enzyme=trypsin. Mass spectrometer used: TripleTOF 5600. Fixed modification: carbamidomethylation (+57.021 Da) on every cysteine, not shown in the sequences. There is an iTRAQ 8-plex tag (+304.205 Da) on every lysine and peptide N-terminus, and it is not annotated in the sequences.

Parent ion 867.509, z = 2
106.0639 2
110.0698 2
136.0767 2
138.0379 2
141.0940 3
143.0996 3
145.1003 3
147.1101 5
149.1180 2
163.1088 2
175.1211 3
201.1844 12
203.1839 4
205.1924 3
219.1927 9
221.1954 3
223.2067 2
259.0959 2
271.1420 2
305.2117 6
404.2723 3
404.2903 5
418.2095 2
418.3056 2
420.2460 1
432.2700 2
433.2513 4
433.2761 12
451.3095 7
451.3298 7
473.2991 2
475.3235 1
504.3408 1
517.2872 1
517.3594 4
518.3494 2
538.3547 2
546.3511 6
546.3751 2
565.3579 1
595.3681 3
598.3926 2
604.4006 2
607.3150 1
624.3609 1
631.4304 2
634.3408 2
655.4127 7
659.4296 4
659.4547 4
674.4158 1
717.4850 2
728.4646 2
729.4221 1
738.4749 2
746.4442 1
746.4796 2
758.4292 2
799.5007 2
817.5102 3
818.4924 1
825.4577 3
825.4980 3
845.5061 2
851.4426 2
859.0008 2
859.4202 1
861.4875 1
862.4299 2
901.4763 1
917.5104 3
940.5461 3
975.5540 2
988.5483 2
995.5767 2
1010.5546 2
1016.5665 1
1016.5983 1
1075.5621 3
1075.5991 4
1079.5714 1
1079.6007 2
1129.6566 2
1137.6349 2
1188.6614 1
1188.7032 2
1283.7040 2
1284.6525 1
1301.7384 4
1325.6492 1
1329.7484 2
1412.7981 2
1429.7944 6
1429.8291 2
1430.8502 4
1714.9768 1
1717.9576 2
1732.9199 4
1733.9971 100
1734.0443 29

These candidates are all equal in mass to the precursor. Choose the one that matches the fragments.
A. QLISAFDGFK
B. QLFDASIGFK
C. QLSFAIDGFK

Answer: A (QLISAFDGFK). b and y ions with a match: 15 for A, 9 for B and 9 for C.

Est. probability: 99%
Peak assignments: 433.28 = b1, 451.31 = y1, 655.41 = y3, 305.21 = cleaved tag, 546.35 = b2, 1301.74 = y9, 659.43 = b3, 917.51 = y5, 1075.56 = y7, 817.51 = b5, 988.55 = y6, 728.46 = b4-H2O, 598.39 = y2, 1283.70 = b9, 1079.60 = b7, 799.50 = b5-H2O, 859.00 = prec-NH3++, 746.48 = b4, 1188.66 = y8